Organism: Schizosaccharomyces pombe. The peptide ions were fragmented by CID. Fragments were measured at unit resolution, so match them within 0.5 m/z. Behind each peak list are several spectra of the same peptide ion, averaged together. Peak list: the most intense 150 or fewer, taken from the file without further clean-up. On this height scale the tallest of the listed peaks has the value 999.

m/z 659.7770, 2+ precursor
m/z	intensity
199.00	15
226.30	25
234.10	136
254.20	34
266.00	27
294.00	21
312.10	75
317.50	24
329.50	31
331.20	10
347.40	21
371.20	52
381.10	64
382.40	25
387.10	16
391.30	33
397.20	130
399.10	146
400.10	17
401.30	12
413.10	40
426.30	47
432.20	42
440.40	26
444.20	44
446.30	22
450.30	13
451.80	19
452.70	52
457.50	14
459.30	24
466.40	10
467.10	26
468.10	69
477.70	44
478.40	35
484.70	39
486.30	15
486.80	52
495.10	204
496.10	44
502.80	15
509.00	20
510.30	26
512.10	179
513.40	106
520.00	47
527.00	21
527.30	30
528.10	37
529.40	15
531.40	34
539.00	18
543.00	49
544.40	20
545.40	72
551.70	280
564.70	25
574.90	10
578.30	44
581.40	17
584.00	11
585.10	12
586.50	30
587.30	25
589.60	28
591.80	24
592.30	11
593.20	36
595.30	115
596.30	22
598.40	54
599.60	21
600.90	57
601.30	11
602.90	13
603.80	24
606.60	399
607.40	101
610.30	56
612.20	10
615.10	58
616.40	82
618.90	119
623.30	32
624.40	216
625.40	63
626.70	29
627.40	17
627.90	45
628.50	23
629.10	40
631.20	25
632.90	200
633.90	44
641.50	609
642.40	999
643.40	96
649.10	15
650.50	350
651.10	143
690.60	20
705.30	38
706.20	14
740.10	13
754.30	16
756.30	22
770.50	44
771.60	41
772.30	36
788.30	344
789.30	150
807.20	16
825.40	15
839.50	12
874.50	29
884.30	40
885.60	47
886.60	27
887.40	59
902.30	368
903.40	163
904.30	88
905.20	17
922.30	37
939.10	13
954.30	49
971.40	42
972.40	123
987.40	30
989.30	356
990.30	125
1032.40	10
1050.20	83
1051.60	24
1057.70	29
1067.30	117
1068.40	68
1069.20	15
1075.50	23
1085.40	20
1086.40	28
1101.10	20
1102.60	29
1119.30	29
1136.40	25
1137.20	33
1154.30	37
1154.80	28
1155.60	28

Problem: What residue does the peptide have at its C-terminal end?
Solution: K (lysine).

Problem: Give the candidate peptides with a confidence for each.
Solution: ESLSNEM(+15.99)DYSK
Confidence in the match: high

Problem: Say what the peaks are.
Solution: 234.10 -> y2, 312.10 -> b3-H2O, 397.20 -> y3, 399.10 -> b4-H2O, 400.10 -> b4-H2O+i, 495.10 -> y8²⁺ or y4-NH3, 512.10 -> y4, 551.70 -> y9²⁺, 595.30 -> y10²⁺, 650.50 -> parent-H2O²⁺, 788.30 -> y6, 884.30 -> y7-H2O, 902.30 -> y7, 903.40 -> y7+i, 922.30 -> b8, 971.40 -> y8-H2O, 972.40 -> y8-NH3, 989.30 -> y8, 990.30 -> y8+i, 1067.30 -> b9-H2O

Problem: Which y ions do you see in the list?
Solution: y2, y3, y4, y6, y7, y8, y9 and y10.

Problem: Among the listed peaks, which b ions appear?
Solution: b8.

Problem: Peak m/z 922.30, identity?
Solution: Assignment for m/z 922.30: b8, i.e. the first 8 residues (ESLSNEMD), charge 1+.

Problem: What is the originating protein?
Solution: Nucleoporin nup82 (nup82, Q9P382), residues 551 to 561.